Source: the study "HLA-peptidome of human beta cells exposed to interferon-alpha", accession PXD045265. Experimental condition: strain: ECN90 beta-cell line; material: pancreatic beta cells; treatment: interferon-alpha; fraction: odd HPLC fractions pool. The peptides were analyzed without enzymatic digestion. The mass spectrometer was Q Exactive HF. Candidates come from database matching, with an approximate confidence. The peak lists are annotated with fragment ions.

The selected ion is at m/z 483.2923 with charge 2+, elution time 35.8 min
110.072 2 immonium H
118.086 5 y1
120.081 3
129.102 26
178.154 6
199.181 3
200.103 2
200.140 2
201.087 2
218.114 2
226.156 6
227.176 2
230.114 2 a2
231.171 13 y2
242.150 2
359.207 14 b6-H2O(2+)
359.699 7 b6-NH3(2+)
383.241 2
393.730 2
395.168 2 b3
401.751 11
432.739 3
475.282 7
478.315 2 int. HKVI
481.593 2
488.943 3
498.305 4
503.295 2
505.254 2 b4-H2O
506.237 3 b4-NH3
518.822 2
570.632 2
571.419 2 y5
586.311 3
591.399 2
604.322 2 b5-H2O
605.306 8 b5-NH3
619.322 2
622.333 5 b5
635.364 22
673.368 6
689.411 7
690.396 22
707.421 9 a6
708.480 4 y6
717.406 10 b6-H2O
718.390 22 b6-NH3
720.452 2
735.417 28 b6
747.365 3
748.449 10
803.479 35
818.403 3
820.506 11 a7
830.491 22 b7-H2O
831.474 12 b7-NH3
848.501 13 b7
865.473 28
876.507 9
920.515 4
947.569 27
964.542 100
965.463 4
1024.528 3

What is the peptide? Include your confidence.
1. QEHKVIIV, almost certain

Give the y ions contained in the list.
y1, y2, y5 and y6.

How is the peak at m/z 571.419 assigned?
m/z 571.419 = y5; the last 5 residues (KVIIV), charge 1+.